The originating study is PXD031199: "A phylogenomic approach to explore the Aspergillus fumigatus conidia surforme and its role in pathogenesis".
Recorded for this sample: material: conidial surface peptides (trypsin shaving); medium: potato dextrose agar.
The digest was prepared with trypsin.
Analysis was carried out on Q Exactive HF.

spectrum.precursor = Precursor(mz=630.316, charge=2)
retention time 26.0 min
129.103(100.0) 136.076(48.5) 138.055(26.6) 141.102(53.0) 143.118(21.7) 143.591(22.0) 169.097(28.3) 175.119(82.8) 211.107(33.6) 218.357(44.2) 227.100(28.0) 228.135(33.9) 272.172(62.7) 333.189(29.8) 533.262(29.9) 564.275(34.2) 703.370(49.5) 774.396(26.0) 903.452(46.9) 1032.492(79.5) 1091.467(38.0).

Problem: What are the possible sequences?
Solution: VQEEAGLAETGR
ID confidence: confident
Lower-ranked matches: nothing close

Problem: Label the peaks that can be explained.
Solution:
- 175.119: y1
- 1032.492: y10
- 703.370: y7
- 903.452: y9
- 228.135: b2
- 211.107: b2-NH3
- 533.262: y5
- 333.189: y3
- 774.396: y8

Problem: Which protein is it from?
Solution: ATP synthase subunit alpha (An16g07410, A0A254U3Q8, Aspergillus niger), residues 65 to 76 (not unique: other genes encoding it, 4).